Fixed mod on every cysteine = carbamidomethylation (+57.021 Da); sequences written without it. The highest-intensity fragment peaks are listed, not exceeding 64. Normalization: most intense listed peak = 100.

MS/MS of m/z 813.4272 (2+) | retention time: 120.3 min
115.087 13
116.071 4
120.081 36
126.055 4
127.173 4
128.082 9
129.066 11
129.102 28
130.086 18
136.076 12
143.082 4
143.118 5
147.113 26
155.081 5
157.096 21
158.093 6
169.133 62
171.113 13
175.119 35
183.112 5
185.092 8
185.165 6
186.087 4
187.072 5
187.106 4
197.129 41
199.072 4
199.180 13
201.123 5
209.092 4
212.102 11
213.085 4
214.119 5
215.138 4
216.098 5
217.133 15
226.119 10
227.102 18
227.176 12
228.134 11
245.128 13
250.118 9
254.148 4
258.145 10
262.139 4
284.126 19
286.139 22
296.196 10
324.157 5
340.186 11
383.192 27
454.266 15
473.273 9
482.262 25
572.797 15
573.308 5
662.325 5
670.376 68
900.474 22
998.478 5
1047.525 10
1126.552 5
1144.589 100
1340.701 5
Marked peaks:
120.081: Imm-F
129.102: a2
130.086: y1-NH3
147.113: y1
157.096: b2
169.133: int PV-CO
183.112: int SL-H2O
187.072: int GE
197.129: int PV
201.123: int SL
209.092: int EP-H2O
217.133: int PF-CO
227.102: int EP
245.128: int PF
258.145: a3
284.126: int GEP
286.139: b3
324.157: int EPP
383.192: b4
454.266: a5
482.262: b5
572.797: y10²⁺
670.376: y6
900.474: y8
1047.525: y9
1144.589: y10
1340.701: y12
Peptide call: VGEPVPFTEPPESLK, almost certain, 99%
Modified residues: none
Calculated mass: 1624.8348 Da
Precursor mass error: +3.1 ppm
Bond coverage: 8 of 14
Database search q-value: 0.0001
Protein match: Leucine rich pentatricopeptide repeat containing (LRPPRC, H0Z011)
Species: Taeniopygia guttata
Observed mass: 1624.840 Da
Stretches of unproven order: V1-G2, T8-E9, P10-L14

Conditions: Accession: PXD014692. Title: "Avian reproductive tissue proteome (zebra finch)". The sample analysed here came from Taeniopygia guttata. Sample details: run type: fraction series; extract: RIPA buffer protein extract, SDS-PAGE in-gel tryptic digest. The protein sample was treated with trypsin for digestion. Spectra were recorded on Q Exactive using HCD fragmentation.